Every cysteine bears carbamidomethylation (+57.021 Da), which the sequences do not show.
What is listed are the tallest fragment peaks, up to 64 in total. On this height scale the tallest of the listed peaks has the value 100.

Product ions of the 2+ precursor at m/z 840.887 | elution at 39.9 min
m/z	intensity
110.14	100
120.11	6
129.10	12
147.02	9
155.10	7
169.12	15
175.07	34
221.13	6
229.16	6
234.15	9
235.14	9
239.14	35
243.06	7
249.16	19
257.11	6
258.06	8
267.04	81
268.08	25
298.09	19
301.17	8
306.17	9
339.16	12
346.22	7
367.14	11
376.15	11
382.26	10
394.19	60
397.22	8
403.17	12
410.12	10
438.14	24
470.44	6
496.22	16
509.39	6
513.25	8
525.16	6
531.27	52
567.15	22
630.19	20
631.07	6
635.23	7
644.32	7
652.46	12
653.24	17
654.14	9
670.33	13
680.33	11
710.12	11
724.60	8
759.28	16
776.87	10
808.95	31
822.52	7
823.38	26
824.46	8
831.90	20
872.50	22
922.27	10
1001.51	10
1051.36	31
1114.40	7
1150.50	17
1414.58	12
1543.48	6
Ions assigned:
- 267.04: b2+
- 394.19: y3+
- 531.27: y4+
- 239.14: a2+
- 1051.36: b9+
- 438.14: b4+
- 567.15: b5+
- 872.50: y7+
- 630.19: y5+
- 831.90: precursor-H2O++
- 249.16: b2-H2O+
- 1150.50: b10+
- 759.28: y6+
- 670.33: y11-H2O++
- 1414.58: y12+
- 129.10: y1-H2O+
- 376.15: y3-H2O+
- 680.33: b6+
- 922.27: b8+
- 410.12: a4+
- 1001.51: y8+
- 306.17: b3-H2O+
- 234.15: y2+
- 147.02: y1+
- 513.25: y4-H2O+
- 644.32: b11++
- 635.23: b11-H2O++
- 1114.40: y9+
- 631.07: y5+ M+1
Match: HEGNELELEVHCSK
Match confidence: near certain, 99%
Elemental formula: C69H109N21O26S
Calculated monoisotopic mass: 1679.7573 Da
Intensity explained: 53%
Bond coverage: 11 of 13
Neutral mass: 1679.759 Da
Residues whose order the peaks leave open: H1-E2, G3-N4

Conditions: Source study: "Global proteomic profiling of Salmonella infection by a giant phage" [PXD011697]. Material from Salmonella phage SPN3US was analysed. The sample: material: cells; medium: M9CA medium with glucose. Enzyme used for proteolysis: trypsin. What were the spectra measured on? Orbitrap Fusion Lumos. MS2 resolution: low (0.5 m/z tolerance).